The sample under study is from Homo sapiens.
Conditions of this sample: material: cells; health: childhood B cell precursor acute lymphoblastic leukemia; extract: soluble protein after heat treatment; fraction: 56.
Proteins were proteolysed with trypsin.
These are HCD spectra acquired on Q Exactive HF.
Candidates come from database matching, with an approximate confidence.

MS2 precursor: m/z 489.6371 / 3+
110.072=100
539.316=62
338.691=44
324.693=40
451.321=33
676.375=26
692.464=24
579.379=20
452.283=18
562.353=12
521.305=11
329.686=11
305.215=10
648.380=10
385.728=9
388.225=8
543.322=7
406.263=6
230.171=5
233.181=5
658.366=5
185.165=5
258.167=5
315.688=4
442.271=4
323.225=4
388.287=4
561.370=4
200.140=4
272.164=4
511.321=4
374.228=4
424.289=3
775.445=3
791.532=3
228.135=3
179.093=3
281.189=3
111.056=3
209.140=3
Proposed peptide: [+304.2071]-FSHVLQK[+304.2071] (very high)
Monoisotopic mass: 1465.8902 Da | Bond coverage: 6 of 6 | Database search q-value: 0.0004 | Protein's organism: Homo sapiens | Order not fixed by the main ion series: none
Identified fragments:
110.072 imm. H
305.215 whole tag
329.686 b3-H2O++
338.691 b3++
388.225 b4++
424.289 a1+
451.321 y1+
452.283 b1+
511.321 a2+
521.305 b2-H2O+
539.316 b2+
561.370 y2-H2O+
562.353 y2-NH3+
579.379 y2+
648.380 a3+
658.366 b3-H2O+
676.375 b3+
692.464 y3+
775.445 b4+
791.532 y4+